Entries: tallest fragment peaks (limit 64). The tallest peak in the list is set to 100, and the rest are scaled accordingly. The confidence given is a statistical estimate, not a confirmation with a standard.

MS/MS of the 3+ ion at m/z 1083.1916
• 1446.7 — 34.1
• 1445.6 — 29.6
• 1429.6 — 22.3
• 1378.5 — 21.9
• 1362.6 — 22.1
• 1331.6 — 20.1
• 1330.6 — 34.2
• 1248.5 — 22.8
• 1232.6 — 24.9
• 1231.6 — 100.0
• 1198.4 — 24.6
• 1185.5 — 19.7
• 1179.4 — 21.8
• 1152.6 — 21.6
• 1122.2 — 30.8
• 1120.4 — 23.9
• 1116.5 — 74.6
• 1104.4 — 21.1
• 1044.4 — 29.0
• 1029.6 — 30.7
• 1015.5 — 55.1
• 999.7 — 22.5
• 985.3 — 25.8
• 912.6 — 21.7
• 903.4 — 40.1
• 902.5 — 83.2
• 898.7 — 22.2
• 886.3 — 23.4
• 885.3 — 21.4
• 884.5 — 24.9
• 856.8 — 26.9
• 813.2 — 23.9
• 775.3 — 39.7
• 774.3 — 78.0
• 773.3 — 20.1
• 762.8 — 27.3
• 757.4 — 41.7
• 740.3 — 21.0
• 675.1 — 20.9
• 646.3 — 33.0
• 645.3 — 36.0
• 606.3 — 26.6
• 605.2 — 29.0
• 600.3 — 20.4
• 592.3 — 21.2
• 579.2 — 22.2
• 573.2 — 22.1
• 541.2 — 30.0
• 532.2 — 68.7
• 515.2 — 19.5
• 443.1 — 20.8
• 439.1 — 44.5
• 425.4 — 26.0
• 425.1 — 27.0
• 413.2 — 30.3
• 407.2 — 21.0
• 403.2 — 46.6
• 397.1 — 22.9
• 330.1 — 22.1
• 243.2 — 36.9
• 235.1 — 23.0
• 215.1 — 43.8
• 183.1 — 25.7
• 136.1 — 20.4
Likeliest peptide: EIISLPIAHGEGC[+57.0215]YYVDVDTLQELENNR
Estimated confidence: 99%
PTMs: carbamidomethylation on C13
Calculated monoisotopic mass: 3246.5503 Da
Mass error: +0.8 ppm
Explained intensity: 51%
Bond coverage: 14 of 27
Protein: Phosphoribosylformylglycinamidine synthase subunit PurQ (purQ, Q113W6)
Residues: 134-161
Organism: Trichodesmium erythraeum
Precursor neutral mass: 3246.553 Da
Residues whose order the peaks leave open: E1-I2, L5-E11, G12-V16, N26-R28
Matched peaks: [(403.2, "y(3)"), (532.2, "y(4)"), (645.3, "y(5)"), (774.3, "y(6)"), (902.5, "y(7)"), (1015.5, "y(8)"), (1116.5, "y(9)"), (1231.6, "y(10)"), (1330.6, "y(11)"), (1445.6, "y(12)"), (1044.4, "y(17)^2"), (1446.7, "y(25)^2"), (243.2, "b(2)"), (443.1, "b(4)"), (515.2, "y(4)-NH3"), (757.4, "y(6)-NH3"), (884.5, "y(7)-H2O"), (425.1, "b(4)-H2O"), (215.1, "a(2)"), (136.1, "imm Y"), (775.3, "y(6) iso1"), (903.4, "y(7) iso1"), (1232.6, "y(10) iso1"), (1331.6, "y(11) iso1")]

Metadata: This one is from Trichodesmium erythraeum IMS101. Experimental condition: strain: IMS101. Digested with trypsin. Spectra were acquired on Orbitrap Fusion. The fragment scans are low resolution (about ±0.5 m/z).